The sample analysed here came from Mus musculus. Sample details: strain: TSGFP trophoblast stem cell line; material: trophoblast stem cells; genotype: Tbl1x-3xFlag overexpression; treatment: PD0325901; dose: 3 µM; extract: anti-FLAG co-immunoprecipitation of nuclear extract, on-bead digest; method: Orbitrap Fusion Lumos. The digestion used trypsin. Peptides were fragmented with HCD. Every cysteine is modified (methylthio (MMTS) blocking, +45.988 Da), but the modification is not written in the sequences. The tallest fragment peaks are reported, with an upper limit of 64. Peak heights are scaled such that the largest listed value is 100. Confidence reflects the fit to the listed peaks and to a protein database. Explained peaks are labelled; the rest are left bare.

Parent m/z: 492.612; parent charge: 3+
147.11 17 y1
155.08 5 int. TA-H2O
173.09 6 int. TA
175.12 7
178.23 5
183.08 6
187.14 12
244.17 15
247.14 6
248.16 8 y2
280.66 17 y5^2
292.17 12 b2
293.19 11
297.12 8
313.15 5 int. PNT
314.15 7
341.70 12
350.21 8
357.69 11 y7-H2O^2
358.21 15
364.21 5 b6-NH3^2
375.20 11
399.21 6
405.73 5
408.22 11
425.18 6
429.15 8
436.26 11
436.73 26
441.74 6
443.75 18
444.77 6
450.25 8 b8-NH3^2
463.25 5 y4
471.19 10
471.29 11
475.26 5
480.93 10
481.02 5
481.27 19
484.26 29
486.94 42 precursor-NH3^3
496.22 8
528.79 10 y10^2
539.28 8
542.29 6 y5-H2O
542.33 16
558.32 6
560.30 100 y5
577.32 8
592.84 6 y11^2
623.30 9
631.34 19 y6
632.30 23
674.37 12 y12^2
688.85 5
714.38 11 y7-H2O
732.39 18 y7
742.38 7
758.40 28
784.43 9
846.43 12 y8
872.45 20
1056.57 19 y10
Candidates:
1. KYKPLNTAPNTTK: secure
PTMs: none | Molecular formula: C66H110N18O20 | Theoretical neutral mass: 1474.8144 Da | Intensity explained: 43% | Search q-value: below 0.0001 | Protein: Serine/threonine-protein phosphatase 1 regulatory subunit 10 (Ppp1r10, Q80W00) | Precursor neutral mass: 1474.814 Da